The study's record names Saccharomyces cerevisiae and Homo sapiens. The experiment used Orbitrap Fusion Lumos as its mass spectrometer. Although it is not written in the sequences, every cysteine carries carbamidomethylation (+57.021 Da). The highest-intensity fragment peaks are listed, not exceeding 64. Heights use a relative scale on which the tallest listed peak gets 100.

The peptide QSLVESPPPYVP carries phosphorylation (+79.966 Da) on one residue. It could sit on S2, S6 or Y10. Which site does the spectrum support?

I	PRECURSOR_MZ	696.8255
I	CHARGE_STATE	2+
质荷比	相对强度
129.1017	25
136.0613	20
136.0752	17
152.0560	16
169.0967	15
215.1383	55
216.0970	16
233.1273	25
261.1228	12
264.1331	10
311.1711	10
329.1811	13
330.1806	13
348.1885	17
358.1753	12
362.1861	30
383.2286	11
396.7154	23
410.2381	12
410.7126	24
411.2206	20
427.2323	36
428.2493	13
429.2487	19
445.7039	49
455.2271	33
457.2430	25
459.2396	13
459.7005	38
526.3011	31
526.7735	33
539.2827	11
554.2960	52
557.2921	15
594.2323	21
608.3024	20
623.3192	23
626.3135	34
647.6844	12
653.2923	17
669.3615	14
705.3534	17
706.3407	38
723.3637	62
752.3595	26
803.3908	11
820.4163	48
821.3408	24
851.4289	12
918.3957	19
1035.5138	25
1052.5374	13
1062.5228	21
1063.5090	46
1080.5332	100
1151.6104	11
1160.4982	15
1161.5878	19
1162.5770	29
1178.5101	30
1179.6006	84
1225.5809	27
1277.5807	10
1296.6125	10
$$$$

The site is S6: QSLVES(+79.97)PPPYVP. Placement on S6 fits b2 at 216.0970, b3 at 329.1811 and b5 at 557.2921; placement on S2 does not. The assignment to S6 agrees with y6 at 669.3615, b7 at 821.3408 and b8 at 918.3957, while the assignment to Y10 does not.

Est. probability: 0.99
Annotated peaks: 215.14 -> y2; 669.36 -> y6; 216.10 -> b2; 329.18 -> b3; 428.25 -> b4; 557.29 -> b5; 821.34 -> b7; 918.40 -> b8; 1178.51 -> b10; 1277.58 -> b11; 457.24 -> y4-H2O; 311.17 -> b3-H2O; 410.24 -> b4-H2O; 411.22 -> b4-NH3; 539.28 -> b5-H2O; 626.31 -> b6-H3PO4; 723.36 -> b7-H3PO4; 820.42 -> b8-H3PO4; 1080.53 -> b10-H3PO4; 1160.50 -> b10-H2O; 1179.60 -> b11-H3PO4; 358.18 -> internal PPY; 455.23 -> internal PPPY; 554.30 -> internal PPPYV; 136.08 -> imm. Y